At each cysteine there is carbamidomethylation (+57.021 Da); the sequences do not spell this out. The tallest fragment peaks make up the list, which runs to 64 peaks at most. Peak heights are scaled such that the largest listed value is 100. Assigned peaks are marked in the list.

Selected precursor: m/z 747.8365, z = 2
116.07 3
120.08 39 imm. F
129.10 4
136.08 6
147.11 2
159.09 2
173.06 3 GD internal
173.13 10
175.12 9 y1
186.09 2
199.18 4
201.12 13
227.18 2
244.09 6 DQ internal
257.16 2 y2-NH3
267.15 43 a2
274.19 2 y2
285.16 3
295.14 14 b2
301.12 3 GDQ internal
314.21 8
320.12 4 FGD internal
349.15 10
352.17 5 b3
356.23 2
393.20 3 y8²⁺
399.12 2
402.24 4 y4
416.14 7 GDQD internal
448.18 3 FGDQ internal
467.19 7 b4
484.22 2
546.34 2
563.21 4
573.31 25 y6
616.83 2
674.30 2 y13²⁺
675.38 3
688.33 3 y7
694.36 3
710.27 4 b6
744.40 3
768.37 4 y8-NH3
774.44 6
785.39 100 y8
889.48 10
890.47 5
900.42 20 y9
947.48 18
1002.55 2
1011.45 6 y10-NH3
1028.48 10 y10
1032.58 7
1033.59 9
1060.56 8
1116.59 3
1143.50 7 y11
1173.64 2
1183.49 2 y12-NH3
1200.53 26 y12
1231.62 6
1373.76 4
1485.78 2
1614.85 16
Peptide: FFGDQDPN[+0.9840]GNGAVR
Match probability: 0.95
Competing matches: n/a
Mods: deamidation on N8
Formula: C64H91N19O23
Precursor mass error: +3.3 ppm
Backbone bonds with an ion: 11 of 13
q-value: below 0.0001
Protein match: glucan endo-1,3-beta-D-glucosidase (SMACR_03868, A0A8S8ZQ42)
Position in protein: 282-295
Taxon: Sordaria macrospora
Precursor neutral mass: 1493.658 Da
Residues whose order the peaks leave open: G9-N10, G11-A12

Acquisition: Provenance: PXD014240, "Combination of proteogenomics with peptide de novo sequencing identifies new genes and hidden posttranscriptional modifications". Sample origin: Sordaria macrospora. Sample conditions: strain: R19027 (wild type); genotype: wild type; genome: PRJNA391581; material: mycelium; time: 7 days; medium: BMM liquid medium; method: trypsin digestion, pH 8. Protein digestion was performed with trypsin.